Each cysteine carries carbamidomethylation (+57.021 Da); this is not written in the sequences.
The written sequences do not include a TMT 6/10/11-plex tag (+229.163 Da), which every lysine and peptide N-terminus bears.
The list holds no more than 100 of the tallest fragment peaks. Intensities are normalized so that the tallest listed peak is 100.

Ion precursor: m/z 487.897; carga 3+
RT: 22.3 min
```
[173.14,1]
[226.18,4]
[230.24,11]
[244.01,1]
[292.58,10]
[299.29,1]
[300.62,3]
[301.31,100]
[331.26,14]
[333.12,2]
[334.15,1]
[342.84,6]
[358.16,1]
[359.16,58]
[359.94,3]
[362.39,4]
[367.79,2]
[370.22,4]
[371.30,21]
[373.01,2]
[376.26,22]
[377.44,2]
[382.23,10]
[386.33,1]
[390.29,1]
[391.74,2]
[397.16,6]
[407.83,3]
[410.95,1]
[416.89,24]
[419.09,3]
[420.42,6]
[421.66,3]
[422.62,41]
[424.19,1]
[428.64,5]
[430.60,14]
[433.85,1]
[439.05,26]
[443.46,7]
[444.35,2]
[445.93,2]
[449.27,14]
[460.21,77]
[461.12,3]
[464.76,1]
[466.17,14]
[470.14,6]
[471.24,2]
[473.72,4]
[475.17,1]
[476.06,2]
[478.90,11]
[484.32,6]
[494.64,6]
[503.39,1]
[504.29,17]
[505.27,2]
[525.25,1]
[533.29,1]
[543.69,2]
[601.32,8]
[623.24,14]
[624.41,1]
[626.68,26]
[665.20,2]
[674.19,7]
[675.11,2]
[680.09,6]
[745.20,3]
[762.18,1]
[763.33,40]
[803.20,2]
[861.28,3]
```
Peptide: S[Phospho]PEGT[Phospho]PQK
Match confidence: 0.99
Modifications: phosphorylation on S1 and phosphorylation on T5
Cleavages seen: 6 of 7
Protein: Zinc finger C3HC-type protein 1 (ZC3HC1, Q86WB0)
Position in protein: 24-31
Organism: Homo sapiens
Measured neutral mass: 1460.669 Da
Fragment ions: 301.31 -> y3++ | 422.62 -> b5-H2O++ | 763.33 -> b5-H3PO4 | 376.26 -> y1 | 371.30 -> y5-H3PO4++ | 504.29 -> y2 | 623.24 -> b3 | 430.60 -> b6-H3PO4++ | 466.17 -> a2 | 382.23 -> b5-H3PO4++ | 601.32 -> y3 | 342.84 -> y4-H3PO4++ | 494.64 -> b7-H3PO4++ | 397.16 -> b1 | 484.32 -> y7-H3PO4++ | 420.42 -> y5++ | 861.28 -> b5 | 391.74 -> y4++ | 543.69 -> b7++ | 377.44 -> y1 M+1 | 505.27 -> y2 M+1 | 624.41 -> b3 M+1

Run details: The sample is from Homo sapiens. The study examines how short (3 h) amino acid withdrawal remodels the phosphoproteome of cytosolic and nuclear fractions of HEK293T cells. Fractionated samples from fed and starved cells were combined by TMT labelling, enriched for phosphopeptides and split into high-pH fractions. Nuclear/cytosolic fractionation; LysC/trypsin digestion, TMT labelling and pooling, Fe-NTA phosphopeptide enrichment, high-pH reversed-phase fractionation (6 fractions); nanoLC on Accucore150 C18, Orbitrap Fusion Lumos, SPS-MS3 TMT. Recorded for this sample: strain: HEK293T; material: cells; extract: phosphopeptide enrichment (Fe-NTA); fraction: 1. For digestion, trypsin was used. Mass spectrometer Orbitrap Fusion Lumos, fragmentation CID. Fragment masses are of low resolution, good to about 0.5 m/z.